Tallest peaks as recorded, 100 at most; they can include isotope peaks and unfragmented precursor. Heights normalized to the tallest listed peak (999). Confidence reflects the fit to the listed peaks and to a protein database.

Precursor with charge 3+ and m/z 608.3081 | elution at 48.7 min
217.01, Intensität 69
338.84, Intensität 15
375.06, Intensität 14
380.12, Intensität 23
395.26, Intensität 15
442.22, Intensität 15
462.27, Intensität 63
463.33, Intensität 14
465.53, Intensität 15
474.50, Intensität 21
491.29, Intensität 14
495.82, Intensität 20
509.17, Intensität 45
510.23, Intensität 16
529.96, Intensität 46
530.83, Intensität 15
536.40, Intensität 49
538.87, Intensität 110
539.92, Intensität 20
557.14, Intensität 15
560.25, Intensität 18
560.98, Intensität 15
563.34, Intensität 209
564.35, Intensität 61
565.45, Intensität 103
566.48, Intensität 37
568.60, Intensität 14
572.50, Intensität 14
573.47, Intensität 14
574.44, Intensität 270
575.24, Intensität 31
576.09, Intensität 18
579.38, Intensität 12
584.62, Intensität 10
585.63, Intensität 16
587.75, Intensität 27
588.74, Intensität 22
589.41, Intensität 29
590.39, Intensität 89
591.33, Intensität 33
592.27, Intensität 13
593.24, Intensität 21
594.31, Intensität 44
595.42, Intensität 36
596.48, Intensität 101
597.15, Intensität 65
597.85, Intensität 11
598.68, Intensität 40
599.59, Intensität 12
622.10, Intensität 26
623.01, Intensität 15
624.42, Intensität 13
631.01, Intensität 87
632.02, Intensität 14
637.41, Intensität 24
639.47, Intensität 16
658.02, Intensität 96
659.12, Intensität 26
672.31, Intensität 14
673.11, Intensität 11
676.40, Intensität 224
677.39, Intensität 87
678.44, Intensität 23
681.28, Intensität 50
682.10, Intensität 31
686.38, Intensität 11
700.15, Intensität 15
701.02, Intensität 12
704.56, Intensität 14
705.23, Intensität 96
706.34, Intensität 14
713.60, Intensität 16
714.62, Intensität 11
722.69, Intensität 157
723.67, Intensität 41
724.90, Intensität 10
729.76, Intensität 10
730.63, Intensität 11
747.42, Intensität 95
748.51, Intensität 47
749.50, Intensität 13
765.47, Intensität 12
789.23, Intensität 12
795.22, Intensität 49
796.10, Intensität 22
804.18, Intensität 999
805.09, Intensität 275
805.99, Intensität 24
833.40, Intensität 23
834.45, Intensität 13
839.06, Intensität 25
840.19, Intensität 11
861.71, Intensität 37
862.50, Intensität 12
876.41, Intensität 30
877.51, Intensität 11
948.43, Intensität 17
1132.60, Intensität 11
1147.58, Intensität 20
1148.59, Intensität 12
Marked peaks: b2 at 217.01, b3 at 380.12, y4 at 462.27, y4 iso1 at 463.33, y9²⁺ at 495.82, b4 at 509.17, b4 iso1 at 510.23, b9²⁺ at 538.87, y5 at 563.34, y5 iso1 at 564.35, b10-H2O²⁺ at 565.45, b10²⁺ at 574.44, b11²⁺ at 631.01, b5 at 637.41, y12²⁺ at 658.02, y6 at 676.40, y6 iso1 at 677.39, b12²⁺ at 681.28, y13²⁺ at 722.69, y7 at 747.42, y7 iso1 at 748.51, y14²⁺ at 804.18, b7 at 833.40, b7 iso1 at 834.45, b15²⁺ at 839.06, y8 at 876.41, y8 iso1 at 877.51, b10 at 1147.58, b10 iso1 at 1148.59
Potential peptides:
#1 TDYEKPVNEAITSVEK | 99%
Monoisotopic mass: 1821.8996 Da | Bonds covered: 11 of 15 | Neutral mass: 1821.902 Da | Residues whose order the peaks leave open: T1-D2, P6-V7, S13-E15

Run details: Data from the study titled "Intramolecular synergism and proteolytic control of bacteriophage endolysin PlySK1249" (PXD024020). Species listed for the study: Streptococcus agalactiae FSL S3-026 and Streptococcus dysgalactiae subsp. equisimilis SK1249. The proteins underwent trypsin digestion. Low-resolution MS/MS; allow 0.5 m/z on fragment masses.